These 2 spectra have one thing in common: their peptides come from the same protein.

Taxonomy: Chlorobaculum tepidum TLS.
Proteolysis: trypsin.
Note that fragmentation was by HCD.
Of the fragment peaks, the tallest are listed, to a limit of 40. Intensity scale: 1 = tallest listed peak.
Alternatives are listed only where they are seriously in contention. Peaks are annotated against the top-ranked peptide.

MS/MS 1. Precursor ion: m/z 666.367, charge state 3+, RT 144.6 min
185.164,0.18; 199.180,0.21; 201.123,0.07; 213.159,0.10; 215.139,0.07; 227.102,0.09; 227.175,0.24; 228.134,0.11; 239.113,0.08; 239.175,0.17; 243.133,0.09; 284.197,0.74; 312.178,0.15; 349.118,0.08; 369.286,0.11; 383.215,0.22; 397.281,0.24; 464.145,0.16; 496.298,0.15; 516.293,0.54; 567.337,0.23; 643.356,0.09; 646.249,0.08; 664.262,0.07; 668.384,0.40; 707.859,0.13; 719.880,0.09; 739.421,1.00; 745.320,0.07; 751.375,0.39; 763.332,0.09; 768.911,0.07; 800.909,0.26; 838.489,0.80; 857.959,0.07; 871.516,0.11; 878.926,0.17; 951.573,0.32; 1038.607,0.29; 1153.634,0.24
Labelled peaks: 312.178 is y2, 383.215 is y3, 496.298 is y4, 567.337 is y5, 668.384 is y6, 739.421 is y7, 838.489 is y8, 951.573 is y9, 1038.607 is y10, 1153.634 is y11, 707.859 is y14++, 751.375 is y15++, 800.909 is y16++, 284.197 is b3, 397.281 is b4, 768.911 is y16-CH4SO++, 369.286 is a4, 185.164 is int(VL-CO), 199.180 is int(LL-CO), 201.123 is int(SL), 213.159 is int(VL), 227.175 is int(LL), 349.118 is int(SGGM(ox))
Suggested sequence: AVLLVSGGM(ox)DSLVATALAHR (prob. 99%)

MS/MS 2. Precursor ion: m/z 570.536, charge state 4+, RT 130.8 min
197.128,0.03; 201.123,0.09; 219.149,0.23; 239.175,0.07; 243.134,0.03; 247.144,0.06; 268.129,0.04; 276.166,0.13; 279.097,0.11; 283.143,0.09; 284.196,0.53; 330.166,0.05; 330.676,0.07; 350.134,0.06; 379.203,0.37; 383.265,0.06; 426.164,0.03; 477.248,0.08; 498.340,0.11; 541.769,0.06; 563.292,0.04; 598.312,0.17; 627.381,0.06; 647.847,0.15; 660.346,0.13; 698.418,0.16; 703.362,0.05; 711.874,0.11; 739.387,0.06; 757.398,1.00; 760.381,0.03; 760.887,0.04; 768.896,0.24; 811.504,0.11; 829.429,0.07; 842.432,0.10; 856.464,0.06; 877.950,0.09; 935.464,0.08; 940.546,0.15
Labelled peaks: 276.166 is y2, 477.248 is y8++, 541.769 is y9++, 598.312 is y10++, 647.847 is y11++, 711.874 is y12++, 768.896 is y13++, 842.432 is y14++, 877.950 is y15++, 935.464 is y16++, 247.144 is b2, 703.362 is y12-NH3++, 760.381 is y13-NH3++, 219.149 is a2, 350.134 is int(YDA), 426.164 is int(FYD), 760.887 is y13-NH3++ iso1
Suggested sequence: VFYDAFNQVIEHGTRPETR (prob. 99%)
Likely also present: GILVPPGPFSR/2 at m/z 570.33, with 284.196 is b3, 383.265 is b4, 563.292 is y5, 660.346 is y6, 757.398 is y7, 856.464 is y8

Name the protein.
7-cyano-7-deazaguanine synthase (queC, Q8KF00).

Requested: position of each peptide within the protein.
AVLLVSGGMDSLVATALAHR (3-22), VFYDAFNQVIEHGTRPETR (137-155).

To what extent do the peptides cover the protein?
39 out of 227 residues (17%).